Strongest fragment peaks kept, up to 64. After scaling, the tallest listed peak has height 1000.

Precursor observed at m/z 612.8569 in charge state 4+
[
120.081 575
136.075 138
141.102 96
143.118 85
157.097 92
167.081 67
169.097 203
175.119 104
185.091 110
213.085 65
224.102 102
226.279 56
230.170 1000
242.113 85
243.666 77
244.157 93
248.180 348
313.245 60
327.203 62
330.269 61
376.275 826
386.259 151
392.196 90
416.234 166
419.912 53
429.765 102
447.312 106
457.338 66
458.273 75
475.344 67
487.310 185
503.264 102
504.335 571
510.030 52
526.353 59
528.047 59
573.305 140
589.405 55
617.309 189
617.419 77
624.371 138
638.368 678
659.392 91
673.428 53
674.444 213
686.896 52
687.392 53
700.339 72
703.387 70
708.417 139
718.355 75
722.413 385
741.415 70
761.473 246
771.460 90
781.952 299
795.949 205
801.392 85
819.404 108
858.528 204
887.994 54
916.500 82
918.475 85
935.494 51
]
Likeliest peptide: [TMT6plex]-ADSNTTVK[TMT6plex]PAFPSGLQK[TMT6plex]
Match confidence: high
Alternatives: n/a
Mods: a TMT 6/10/11-plex tag on the N-terminus, a TMT 6/10/11-plex tag on K8 and a TMT 6/10/11-plex tag on K17
Molecular formula: C101[13C]12H185N24[15N]3O32
Calculated mass: 2447.3993 Da
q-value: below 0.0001
Measured neutral mass: 2447.398 Da
Peak labels: 120.081 -> imm F | 141.102 -> int PA-CO | 157.097 -> int PS-CO | 167.081 -> int PS-H2O | 169.097 -> int PA | 185.091 -> int PS | 224.102 -> int PSG-H2O | 230.170 -> whole tag | 242.113 -> int PSG | 244.157 -> y2-NH3 2+ | 376.275 -> y1 | 416.234 -> b2 | 429.765 -> y6 2+ | 487.310 -> y2-NH3 | 503.264 -> b3 | 504.335 -> y2 | 526.353 -> int K[TMT6plex]PA | 617.309 -> b4 | 617.419 -> y3 | 638.368 -> b8 2+ | 674.444 -> y4 | 686.896 -> b9 2+ | 687.392 -> b9 2+ iso1 | 700.339 -> b5-H2O | 718.355 -> b5 | 722.413 -> b10 2+ | 761.473 -> y5 | 795.949 -> b11 2+ | 801.392 -> b6-H2O | 819.404 -> b6 | 858.528 -> y6 | 887.994 -> b13 2+ | 916.500 -> b14 2+ | 918.475 -> b7

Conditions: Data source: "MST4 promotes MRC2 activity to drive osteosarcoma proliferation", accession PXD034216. The sample was sourced from Homo sapiens. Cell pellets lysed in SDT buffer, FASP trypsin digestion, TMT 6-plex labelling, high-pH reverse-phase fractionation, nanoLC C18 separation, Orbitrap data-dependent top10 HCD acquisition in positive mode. Recorded for this sample: strain: SaOS-2; material: osteosarcoma cells; tmt mix: MST4 overexpression and empty vector control, three replicates each. Protein cleavage by trypsin. Measured on Orbitrap Fusion (HCD).